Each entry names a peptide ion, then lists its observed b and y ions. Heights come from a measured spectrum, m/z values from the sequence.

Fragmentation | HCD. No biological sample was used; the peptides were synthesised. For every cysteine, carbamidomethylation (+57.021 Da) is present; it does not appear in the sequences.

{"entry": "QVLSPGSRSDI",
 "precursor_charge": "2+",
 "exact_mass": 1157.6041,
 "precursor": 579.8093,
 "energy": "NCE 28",
 "m_z": [132.1019,228.1343,341.2183,366.1878,409.7038,428.2504,466.2458,490.2620,514.2620,577.2940,634.3155,731.3682,818.4003,931.4843,1030.5527],
 "h": [10,410,160,539,200,100,20,20,80,20,80,999,500,589,20],
 "assignment": ["y1","b2","b3","y7++","y8++","b4","y9++","y4","b10++","y5","y6","y7","y8","y9","y10"]}

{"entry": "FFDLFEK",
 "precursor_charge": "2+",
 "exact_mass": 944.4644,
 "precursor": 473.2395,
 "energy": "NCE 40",
 "m_z": [147.1128,276.1554,295.1441,410.1711,423.2238,523.2551,536.3079,651.3348,798.4033],
 "h": [819,927,108,265,999,60,493,614,397],
 "assignment": ["y1","y2","b2","b3","y3","b4","y4","y5","y6"]}

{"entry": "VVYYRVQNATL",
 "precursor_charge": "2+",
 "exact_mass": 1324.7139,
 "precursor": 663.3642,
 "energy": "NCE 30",
 "m_z": [132.1019,199.1441,233.1496,362.2074,454.7531,511.7745,525.2708,546.2882,547.2931,597.8170,645.3566,681.3719,780.4403,801.4577,908.4988,964.5211,1022.5418,1093.5789,1127.5844,1194.6266,1226.6528],
 "h": [120,679,589,130,30,130,50,30,140,80,60,140,120,120,310,260,210,519,999,60,60],
 "assignment": ["y1","b2","y2","b3","b7++","b8++","b4","y5","b9++","b10++","y6","b5","b6","y7","b7","y8","b8","b9","y9","b10","y10"]}

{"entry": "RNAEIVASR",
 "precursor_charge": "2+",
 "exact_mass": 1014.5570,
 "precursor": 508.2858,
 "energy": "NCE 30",
 "m_z": [175.1190,262.1510,271.1513,292.6612,333.1881,342.1884,432.2565,471.2310,545.3406,584.3151,683.3835,745.4203,754.4206,841.4526,859.4632],
 "h": [999,46,70,46,93,139,116,441,418,488,581,325,558,465,883],
 "assignment": ["y1","y2","b2","b5++","y3","b3","y4","b4","y5","b5","b6","y7","b7","b8","y8"]}

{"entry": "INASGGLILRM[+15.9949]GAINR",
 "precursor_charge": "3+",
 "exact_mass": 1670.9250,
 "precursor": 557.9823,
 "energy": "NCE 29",
 "m_z": [175.1190,228.1343,299.1714,386.2034,402.2459,417.2242,473.7662,530.3045,586.8502,613.3304,615.3610,643.8717,687.3878,722.9063,779.9277],
 "h": [40,300,90,10,50,10,40,80,30,10,120,549,589,999,619],
 "assignment": ["y1","b2","b3","b4","y3","y7++","y8++","y5","y10++","b7","y11++","y12++","y13++","y14++","y15++"]}